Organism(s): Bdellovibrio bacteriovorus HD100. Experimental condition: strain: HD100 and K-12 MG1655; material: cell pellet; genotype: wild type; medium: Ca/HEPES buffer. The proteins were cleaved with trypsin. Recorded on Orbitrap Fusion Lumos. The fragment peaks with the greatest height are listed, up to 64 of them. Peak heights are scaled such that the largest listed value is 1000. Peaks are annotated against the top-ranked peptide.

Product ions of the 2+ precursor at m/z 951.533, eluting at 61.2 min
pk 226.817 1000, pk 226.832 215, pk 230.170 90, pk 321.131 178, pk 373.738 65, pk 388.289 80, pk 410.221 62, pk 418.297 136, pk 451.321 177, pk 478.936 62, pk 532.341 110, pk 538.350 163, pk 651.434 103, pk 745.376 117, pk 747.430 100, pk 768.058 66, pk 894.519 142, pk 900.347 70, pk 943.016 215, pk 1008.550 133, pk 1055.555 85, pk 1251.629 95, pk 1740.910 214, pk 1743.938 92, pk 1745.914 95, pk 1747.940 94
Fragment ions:
- y1 +K(+304.21), 451.321
- y2 +S, 538.350
- y3 +I, 651.434
- y5 +NE, 894.519
- b1 +(+304.21)-L, 418.297
- b2 +N, 532.341
- b4 +SQ, 747.430
- b6 +FN, 1008.550
- b8 +NE, 1251.629
- prec-NH3^2, 943.016
Sequence: (+304.21)-LNSQFNNEISK(+304.21) (very strong)
Molecular formula: C71[13C]14H138N18[15N]4O26
Calculated monoisotopic mass: 1901.0504 Da
Bond coverage: 7 of 10
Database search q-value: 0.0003
From protein: Hypthetical protein (Bd2100, Q6MLB4)